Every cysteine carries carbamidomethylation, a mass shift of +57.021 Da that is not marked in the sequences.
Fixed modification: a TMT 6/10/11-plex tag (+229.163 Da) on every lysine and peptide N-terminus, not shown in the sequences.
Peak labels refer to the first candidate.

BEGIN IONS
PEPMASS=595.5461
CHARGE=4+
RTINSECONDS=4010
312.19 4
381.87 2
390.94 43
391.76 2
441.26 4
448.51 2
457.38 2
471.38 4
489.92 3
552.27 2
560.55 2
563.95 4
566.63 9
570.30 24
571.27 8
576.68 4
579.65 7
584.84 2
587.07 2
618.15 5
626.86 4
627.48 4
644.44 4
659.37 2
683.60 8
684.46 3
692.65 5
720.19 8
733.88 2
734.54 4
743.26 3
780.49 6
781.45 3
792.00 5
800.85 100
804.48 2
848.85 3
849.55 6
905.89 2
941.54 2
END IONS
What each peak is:
- y2+, 312.19
- y6++, 390.94
- y3+, 441.26
- b6++, 471.38
- y4+, 570.30
- y4+ isotope, 571.27
- b9++, 626.86
- b4+, 644.44
- y6+, 780.49
- y6+ isotope, 781.45
- b12++, 800.85
- b5+, 804.48
- b6+, 941.54
Peptide: ATLECHPLTMTDPIEEHR
Posterior probability: 99%
Intensity explained: 67%
Bond coverage: 8 of 17
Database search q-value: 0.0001
Taxon: Homo sapiens

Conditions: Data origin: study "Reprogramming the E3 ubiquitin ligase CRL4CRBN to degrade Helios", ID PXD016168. The sample was obtained from Homo sapiens. Recorded for this sample: run type: fraction series; strain: Jurkat; material: cells; health: T-cell acute lymphoblastic leukemia cell line; time: 4 hours; tmt channels: vehicle (DMSO) x3, ALV1 1 µM, ALV2 1 µM; fraction: 17. Enzyme used for proteolysis: trypsin. Acquired on Orbitrap Fusion Lumos with CID. The fragment scans are low resolution (about ±0.5 m/z).